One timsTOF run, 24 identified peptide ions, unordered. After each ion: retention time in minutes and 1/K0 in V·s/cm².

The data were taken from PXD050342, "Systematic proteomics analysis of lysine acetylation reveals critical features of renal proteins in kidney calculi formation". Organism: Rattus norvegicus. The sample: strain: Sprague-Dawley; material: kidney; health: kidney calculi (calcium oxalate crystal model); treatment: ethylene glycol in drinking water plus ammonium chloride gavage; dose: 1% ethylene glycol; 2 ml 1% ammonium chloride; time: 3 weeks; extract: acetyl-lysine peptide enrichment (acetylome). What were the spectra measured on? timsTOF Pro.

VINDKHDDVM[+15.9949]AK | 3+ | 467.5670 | 7.0 min | 0.787
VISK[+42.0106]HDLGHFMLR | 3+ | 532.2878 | 34.9 min | 0.839
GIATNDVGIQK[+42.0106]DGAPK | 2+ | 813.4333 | 23.7 min | 1.072
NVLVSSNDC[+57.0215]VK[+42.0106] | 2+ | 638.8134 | 27.3 min | 0.953
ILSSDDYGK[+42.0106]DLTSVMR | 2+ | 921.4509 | 43.3 min | 1.144
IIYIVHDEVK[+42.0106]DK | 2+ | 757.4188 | 26.9 min | 1.089
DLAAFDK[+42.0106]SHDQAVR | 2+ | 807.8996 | 25.1 min | 1.110
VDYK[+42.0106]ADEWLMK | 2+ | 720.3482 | 42.1 min | 1.009
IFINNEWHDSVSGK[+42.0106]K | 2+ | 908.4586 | 29.4 min | 1.170
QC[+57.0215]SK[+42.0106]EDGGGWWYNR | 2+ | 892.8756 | 32.1 min | 1.090
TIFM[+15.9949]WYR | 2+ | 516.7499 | 41.2 min | 0.855
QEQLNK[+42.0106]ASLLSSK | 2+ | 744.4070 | 31.6 min | 1.047
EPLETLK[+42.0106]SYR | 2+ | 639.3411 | 32.1 min | 0.972
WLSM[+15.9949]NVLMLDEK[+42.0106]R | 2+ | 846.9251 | 47.8 min | 1.082
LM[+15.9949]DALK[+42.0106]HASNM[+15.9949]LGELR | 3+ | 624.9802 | 30.9 min | 0.876
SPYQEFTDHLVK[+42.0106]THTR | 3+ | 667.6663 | 30.5 min | 0.931
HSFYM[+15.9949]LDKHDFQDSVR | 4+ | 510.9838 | 22.7 min | 0.830
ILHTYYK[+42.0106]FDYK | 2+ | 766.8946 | 30.9 min | 1.054
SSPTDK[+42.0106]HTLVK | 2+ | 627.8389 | 11.6 min | 0.962
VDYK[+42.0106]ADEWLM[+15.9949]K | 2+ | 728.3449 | 35.7 min | 1.003
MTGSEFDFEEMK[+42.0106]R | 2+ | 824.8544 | 40.0 min | 1.047
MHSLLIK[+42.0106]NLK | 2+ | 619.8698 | 31.5 min | 0.969
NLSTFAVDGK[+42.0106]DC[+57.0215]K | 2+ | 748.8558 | 28.1 min | 1.041
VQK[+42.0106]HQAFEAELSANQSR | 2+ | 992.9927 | 20.5 min | 1.197